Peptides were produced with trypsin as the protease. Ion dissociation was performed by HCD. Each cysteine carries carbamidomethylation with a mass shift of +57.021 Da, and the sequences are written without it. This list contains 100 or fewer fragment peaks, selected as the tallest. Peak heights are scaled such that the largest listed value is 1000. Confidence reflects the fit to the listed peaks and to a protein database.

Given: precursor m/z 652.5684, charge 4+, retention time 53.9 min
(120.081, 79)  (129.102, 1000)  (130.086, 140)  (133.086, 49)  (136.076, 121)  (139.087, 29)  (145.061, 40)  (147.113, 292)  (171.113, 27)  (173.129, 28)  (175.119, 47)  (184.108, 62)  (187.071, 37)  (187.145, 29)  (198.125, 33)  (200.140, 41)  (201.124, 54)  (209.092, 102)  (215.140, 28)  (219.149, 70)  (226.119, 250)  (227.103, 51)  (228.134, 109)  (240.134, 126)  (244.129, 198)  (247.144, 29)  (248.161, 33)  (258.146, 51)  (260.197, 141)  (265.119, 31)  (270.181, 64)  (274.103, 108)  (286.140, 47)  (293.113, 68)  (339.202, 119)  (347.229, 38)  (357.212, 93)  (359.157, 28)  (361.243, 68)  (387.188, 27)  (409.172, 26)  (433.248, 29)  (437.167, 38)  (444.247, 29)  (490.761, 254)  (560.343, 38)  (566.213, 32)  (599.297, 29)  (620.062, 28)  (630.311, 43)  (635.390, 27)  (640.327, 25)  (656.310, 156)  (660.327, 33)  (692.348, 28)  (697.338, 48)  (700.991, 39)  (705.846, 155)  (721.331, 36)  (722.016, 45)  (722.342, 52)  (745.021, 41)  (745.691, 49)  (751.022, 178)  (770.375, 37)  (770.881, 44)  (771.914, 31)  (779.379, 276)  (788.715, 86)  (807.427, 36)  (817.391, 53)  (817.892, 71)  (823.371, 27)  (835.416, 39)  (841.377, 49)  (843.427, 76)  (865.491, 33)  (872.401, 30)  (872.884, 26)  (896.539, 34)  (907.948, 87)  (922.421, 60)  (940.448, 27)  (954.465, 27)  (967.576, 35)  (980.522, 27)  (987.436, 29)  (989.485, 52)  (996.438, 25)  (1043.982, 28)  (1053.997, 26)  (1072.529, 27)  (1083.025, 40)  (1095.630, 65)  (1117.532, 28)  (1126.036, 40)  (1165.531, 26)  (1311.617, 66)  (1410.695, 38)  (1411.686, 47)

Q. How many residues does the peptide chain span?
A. 22 amino acid residues.

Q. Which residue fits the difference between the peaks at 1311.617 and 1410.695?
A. Gap of 99.078 observed, consistent with residue mass 99.068 for valine (V).

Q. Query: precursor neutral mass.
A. 2606.244 Da, where the mass equals 4 times (m/z − 1.00728).

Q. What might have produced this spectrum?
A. DKLSGEYEKFVSEDDRNSFTLK 0.99

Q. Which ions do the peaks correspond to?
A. 129.102 is y1-H2O, 147.113 is y1, 779.379 is y13++, 490.761 is y8++, 226.119 is b2-H2O, 244.129 is b2, 751.022 is y19+++, 656.310 is y11++, 705.846 is y12++, 260.197 is y2, 130.086 is y1-NH3, 240.134 is int. EK-H2O, 136.076 is Imm-Y, 339.202 is b3-H2O, 274.103 is int. SGE, 357.212 is b3, 907.948 is y15++, 788.715 is y20+++, 120.081 is Imm-F, 843.427 is y14++, 219.149 is int. FV-CO, 361.243 is y3, 293.113 is int. EY, 1311.617 is y11, 922.421 is b8, 201.124 is int. LS, 989.485 is y16++, 258.146 is int. EK, 227.103 is b2-NH3, 697.338 is y12-NH3++, 1411.686 is y12 isotope, 722.016 is y18+++, 770.881 is y13-NH3++, 630.311 is b6, 145.061 is int. SG, 1126.036 is y19++, 1410.695 is y12, 437.167 is int. SGEY, 187.071 is int. GE, 770.375 is y13-H2O++, 865.491 is y7, 265.119 is int. EY-CO, 433.248 is y7++, 247.144 is int. FV, 187.145 is int. TL-CO, 444.247 is b4, 599.297 is b10++, 173.129 is int. LS-CO, 215.140 is int. TL, 1117.532 is y19-NH3++, 692.348 is b12++, 387.188 is int. LSGE, 980.522 is y8, 1165.531 is b20-H2O++, 1053.997 is y17++
Apparently also in the isolation window: VGELKDDDFERISELGAGNGGVVTK [z=4] - 248.161 is y2, 286.140 is b3, 347.229 is y3, 560.343 is y6, 872.401 is b8